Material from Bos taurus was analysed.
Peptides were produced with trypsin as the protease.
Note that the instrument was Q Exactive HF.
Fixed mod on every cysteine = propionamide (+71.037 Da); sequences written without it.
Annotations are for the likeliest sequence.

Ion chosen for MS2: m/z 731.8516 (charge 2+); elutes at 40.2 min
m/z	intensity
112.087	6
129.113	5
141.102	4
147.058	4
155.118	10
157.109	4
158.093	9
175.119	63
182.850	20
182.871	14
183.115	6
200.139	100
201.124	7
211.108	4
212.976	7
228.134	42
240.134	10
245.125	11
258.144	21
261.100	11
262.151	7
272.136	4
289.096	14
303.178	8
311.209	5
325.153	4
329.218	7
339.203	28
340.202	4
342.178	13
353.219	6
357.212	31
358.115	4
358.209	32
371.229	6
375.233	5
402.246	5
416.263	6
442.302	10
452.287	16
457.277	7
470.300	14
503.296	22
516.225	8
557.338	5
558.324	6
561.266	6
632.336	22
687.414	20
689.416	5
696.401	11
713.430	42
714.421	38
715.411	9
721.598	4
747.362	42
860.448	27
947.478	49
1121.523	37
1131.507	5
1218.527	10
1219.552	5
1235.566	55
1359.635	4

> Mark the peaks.
175.119 (y1 +R), 303.178 (y2 +Q), 416.263 (y3 +L), 503.296 (y4 +S), 632.336 (y5 +E), 747.362 (y6 +D), 860.448 (y7 +I), 947.478 (y8 +S), 1121.523 (y9 +C), 561.266 (y9++), 1235.566 (y10 +N), 228.134 (b2 +NI), 342.178 (b3 +N), 516.225 (b4 +C), 157.109 (y1-H2O), 158.093 (y1-NH3), 211.108 (b2-NH3), 325.153 (b3-NH3), 200.139 (a2), 183.115 (SI-H2O internal), 201.124 (SI internal), 261.100 (NC-CO internal), 289.096 (NC internal), 112.087 (imm. R-NH3), 129.113 (imm. R)

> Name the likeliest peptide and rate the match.
1. NINCSIDESLQR | 0.99

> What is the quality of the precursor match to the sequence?
m/z (calc) = 731.8514; error = +0.3 ppm.

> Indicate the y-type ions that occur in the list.
y1, y2, y3, y4, y5, y6, y7, y8, y9 and y10.